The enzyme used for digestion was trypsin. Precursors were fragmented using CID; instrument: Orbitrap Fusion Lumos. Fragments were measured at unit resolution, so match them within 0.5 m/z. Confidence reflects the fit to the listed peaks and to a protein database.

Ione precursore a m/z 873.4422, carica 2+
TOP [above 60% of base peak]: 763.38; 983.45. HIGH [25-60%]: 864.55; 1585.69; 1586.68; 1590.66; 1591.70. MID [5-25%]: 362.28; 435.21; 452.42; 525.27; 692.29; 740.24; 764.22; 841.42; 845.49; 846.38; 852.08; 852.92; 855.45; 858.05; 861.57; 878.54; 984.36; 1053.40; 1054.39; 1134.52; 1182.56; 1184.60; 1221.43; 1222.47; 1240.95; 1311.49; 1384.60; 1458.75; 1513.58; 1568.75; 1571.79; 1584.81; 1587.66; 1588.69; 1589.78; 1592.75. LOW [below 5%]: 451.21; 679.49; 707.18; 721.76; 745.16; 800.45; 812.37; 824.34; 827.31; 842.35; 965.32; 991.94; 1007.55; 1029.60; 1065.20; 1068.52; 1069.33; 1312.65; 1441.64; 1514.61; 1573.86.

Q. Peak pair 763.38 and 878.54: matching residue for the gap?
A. Observed 115.16, residue mass 115.03, matched to aspartate (D).

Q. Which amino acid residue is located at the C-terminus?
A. R (arginine).

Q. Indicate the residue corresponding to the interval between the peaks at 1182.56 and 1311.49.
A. Observed difference: 128.93. Matching residue: glutamate (E). Residue mass: 129.04.

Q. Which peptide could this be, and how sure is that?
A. (+304.21)-GYSQQDAQEFLR (prob. 0.99)

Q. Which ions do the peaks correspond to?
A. 983.45: b(6), 763.38: y(6), 864.55: parent-H2O²⁺, 1311.49: b(9), 764.22: y(6) iso1, 435.21: y(3), 1182.56: b(8), 1571.79: b(11), 1054.39: b(7), 1384.60: y(11), 984.36: b(6) iso1, 1221.43: y(10), 878.54: y(7), 740.24: b(4), 1222.47: y(10) iso1, 525.27: b(2), 1134.52: y(9), 362.28: b(1), 1458.75: b(10), 692.29: y(5), 965.32: b(6)-H2O, 1312.65: b(9) iso1, 1441.64: b(10)-NH3

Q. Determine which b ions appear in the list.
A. b1, b2, b4, b6, b7, b8, b9, b10 and b11.

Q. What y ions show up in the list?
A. y3, y5, y6, y7, y9, y10 and y11.

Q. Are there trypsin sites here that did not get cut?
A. None were missed.

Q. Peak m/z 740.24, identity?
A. The signal at m/z 740.24 corresponds to b(4), namely the first 4 residues (GYSQ), charge 1+.